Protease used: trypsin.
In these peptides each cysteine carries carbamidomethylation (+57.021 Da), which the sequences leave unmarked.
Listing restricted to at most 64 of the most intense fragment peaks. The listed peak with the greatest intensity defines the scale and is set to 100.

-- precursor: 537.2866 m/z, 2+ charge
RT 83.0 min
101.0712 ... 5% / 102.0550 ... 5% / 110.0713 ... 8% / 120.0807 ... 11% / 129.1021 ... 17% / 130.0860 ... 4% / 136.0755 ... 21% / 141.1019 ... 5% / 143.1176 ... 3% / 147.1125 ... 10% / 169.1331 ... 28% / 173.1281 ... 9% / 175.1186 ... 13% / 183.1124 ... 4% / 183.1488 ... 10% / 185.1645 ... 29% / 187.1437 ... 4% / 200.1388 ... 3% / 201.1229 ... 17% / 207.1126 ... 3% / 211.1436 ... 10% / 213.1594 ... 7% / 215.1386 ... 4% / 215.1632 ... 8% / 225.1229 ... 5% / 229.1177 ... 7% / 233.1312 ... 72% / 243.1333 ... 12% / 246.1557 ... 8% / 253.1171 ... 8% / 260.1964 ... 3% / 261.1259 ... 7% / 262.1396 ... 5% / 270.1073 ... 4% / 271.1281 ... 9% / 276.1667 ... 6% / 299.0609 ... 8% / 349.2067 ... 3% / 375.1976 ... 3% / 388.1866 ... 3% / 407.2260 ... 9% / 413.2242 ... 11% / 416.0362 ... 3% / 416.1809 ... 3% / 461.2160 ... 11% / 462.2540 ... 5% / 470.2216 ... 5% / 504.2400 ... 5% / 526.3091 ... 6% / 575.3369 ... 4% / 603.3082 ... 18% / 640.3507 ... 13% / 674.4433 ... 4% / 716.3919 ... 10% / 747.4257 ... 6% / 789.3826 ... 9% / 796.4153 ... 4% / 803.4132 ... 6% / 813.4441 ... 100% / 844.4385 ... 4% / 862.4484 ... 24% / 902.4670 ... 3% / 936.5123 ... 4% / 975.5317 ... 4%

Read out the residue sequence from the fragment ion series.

The precursor ion (m/z 537.2866, charge 2+) has a neutral mass of 1072.559 Da.

y series, read from the C-terminus, beginning at water plus a proton (19.018):
y1 175.1186: +156.1008 = R
y2 246.1557: +71.0371 = A
y3 375.1976: +129.0419 = E
y4 504.2400: +129.0424 = E
y5 603.3082: +99.0682 = V
y6 716.3919: +113.0837 = L/I
y7 813.4441: +97.0522 = P
Whole peptide (MH+) minus the last y ion: 260.12 = a gap that may be L/I + M(+15.99), or P + Y (this step gives no order)

Reading, N- to C-terminus: {260.12}PLVEEAR (unresolved stretches are given as masses). Each L may be isoleucine.

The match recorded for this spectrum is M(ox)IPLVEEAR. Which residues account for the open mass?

M(ox)I accounts for the 260.12 gap (calc. 260.119).
Calculated mass 1072.559 Da; observed 1072.559 Da.

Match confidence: almost certain
Annotated peaks:
* 175.1186 = y1
* 246.1557 = y2
* 375.1976 = y3
* 504.2400 = y4
* 603.3082 = y5
* 716.3919 = y6
* 813.4441 = y7
* 407.2260 = y7(2+)
* 261.1259 = b2
* 796.4153 = y7-NH3
* 233.1312 = a2
* 102.0550 = imm E